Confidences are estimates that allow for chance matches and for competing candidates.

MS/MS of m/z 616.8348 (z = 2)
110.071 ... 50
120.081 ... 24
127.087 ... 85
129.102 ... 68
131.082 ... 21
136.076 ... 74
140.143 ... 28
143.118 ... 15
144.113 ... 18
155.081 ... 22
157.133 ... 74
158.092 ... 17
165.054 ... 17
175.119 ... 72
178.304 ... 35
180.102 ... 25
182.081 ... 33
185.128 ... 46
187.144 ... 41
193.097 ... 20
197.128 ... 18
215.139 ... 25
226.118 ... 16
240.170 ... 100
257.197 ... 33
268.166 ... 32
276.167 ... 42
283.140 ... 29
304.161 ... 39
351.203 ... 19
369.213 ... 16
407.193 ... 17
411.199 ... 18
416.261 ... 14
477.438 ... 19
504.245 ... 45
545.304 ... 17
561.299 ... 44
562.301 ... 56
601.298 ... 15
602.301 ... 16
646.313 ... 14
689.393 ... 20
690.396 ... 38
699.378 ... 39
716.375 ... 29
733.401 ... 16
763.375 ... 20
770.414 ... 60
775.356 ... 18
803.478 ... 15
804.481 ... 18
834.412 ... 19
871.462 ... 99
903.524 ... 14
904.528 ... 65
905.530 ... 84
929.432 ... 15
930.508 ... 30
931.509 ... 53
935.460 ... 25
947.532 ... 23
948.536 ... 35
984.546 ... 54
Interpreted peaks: 157.133 a2; 158.092 y1-NH3; 175.119 y1; 185.128 b2; 416.261 y3; 545.304 y4; 699.378 y6-CH4SO; 763.375 y6; 770.414 y7-CH4SO; 834.412 y7; 871.462 y8-CH4SO; 935.460 y8; 984.546 y9-CH4SO
Ranked matches:
#1 AILTAM[+15.9949]AEQLR, probability 90%
Modified residues: oxidation on M6; Calculated monoisotopic mass: 1231.6595 Da; Mass error: -3.6 ppm; Bond coverage: 7 of 10; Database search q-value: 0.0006; From protein: Alcohol acetyltransferase (O3P69_013112, A0AAW0U1R3); Species: Scylla paramamosain; Stretches of unproven order: A1-I2, M6-A7, Q9-L10

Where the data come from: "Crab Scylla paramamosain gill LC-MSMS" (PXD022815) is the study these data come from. Material from Scylla paramamosain was analysed. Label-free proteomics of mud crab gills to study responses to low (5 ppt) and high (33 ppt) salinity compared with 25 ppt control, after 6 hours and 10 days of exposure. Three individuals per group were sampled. Proteolysis: trypsin. Instrument: Orbitrap Fusion Lumos (fragmentation by HCD).